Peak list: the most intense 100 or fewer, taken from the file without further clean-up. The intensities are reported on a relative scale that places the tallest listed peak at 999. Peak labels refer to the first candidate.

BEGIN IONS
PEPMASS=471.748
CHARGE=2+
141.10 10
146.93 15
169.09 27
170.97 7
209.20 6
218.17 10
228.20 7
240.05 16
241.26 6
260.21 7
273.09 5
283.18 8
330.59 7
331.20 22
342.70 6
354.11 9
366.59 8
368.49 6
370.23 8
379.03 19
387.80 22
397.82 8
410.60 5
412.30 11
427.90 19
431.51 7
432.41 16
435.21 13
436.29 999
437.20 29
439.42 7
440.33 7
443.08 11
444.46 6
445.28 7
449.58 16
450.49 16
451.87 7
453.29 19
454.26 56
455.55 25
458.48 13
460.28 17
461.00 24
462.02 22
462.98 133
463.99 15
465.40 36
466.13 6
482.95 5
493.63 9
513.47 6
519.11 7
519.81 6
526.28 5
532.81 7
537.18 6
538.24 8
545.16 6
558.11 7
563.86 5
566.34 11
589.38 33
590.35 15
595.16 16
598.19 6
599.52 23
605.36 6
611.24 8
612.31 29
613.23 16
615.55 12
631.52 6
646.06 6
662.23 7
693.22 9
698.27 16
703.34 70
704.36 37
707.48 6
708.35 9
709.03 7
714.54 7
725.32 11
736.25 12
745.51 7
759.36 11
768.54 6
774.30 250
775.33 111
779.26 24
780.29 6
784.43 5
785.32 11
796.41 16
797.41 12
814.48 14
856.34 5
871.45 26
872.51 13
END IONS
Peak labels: 331.20 (y3); 589.38 (y5); 703.34 (y6); 774.30 (y7); 387.80 (y7 2+); 871.45 (y8); 436.29 (y8 2+); 169.09 (b2); 612.31 (b6); 779.26 (b8-NH3); 462.98 (precursor-H2O 2+); 590.35 (y5 13C); 704.36 (y6 13C); 775.33 (y7 13C); 780.29 (b8-NH3 13C); 872.51 (y8 13C)
Putative IDs:
1. APANEELAK (99%)
Mods: none | Molecular formula: C40H67N11O15 | Matched intensity: 66% | Order taken from the database: L7-K9

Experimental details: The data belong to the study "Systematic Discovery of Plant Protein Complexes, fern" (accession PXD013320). The biological source of the sample is Ceratopteris richardii. Experimental condition: run type: fraction series; material: frond extract; extract: native extract, size exclusion chromatography. The peptides come from proteins digested with trypsin. Measurements were performed with Orbitrap Fusion as the instrument. Low-resolution MS/MS; allow 0.5 m/z on fragment masses.